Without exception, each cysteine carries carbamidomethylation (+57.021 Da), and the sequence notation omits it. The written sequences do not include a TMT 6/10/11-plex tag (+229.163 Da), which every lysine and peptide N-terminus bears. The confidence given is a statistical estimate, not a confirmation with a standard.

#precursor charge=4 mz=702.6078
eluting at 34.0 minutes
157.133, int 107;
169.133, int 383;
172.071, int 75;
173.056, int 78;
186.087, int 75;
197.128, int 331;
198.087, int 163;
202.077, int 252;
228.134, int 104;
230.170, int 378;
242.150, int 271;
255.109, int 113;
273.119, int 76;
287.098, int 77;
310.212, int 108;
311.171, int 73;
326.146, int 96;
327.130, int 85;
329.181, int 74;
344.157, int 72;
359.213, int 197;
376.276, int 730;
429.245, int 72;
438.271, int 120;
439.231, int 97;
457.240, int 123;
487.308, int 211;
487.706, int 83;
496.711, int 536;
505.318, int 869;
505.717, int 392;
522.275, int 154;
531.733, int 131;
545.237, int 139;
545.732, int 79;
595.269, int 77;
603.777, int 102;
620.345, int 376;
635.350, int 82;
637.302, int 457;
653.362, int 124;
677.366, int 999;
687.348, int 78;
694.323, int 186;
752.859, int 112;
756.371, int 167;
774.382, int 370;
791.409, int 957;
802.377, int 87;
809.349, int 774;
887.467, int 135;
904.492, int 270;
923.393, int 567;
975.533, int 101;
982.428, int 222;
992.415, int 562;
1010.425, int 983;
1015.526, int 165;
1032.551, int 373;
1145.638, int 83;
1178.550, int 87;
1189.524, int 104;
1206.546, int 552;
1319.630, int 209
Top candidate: EYDGDNSPVIQGSALGALNGDEK - 99%
Precursor mass error: -0.2 ppm
Intensity explained: 80%
Bond coverage: 18 of 22
Protein match: Elongation factor Tu (tuf, A0A0N0ZV85)
Specificity: one end was not made by the enzyme
Stretches of unproven order: P8-V9, Q11-A14
Annotated peaks:
| m/z | ion |
|---|---|
| 677.366 | y4 |
| 1010.425 | b7 |
| 791.409 | y5 |
| 505.318 | y2 |
| 809.349 | b5 |
| 376.276 | y1 |
| 923.393 | b6 |
| 992.415 | b7-H2O |
| 1206.546 | b9 |
| 637.302 | b3 |
| 169.133 | internal PV-CO |
| 230.170 | whole tag |
| 620.345 | y3 |
| 1032.551 | y8 |
| 774.382 | y5-NH3 |
| 197.128 | internal PV |
| 242.150 | internal IQ |
| 904.492 | y6 |
| 982.428 | a7 |
| 487.308 | y2-H2O |
| 1319.630 | b10 |
| 359.213 | b1 |
| 694.323 | b4 |
| 1015.526 | y8-NH3 |
| 522.275 | b2 |
| 887.467 | y6-NH3 |
| 438.271 | internal PVIQ |
| 255.109 | internal QGS-H2O |
| 310.212 | internal PVI |
| 228.134 | internal LN |
| 1189.524 | b9-NH3 |
| 975.533 | y7 |
| 1178.550 | a9 |
| 1145.638 | y9 |
| 173.056 | internal DG |
| 287.098 | internal GDN |
| 273.119 | internal QGS |
| 172.071 | internal NG |
| 186.087 | internal QG |
| 329.181 | internal GSAL |
| 344.157 | internal QGSA |

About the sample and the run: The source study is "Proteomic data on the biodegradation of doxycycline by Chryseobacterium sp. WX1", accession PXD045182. The sample was obtained from Chryseobacterium sp. P567. The protein sample was treated with trypsin for digestion. Peptides were fragmented with HCD and the spectra were recorded on Orbitrap Exploris 480.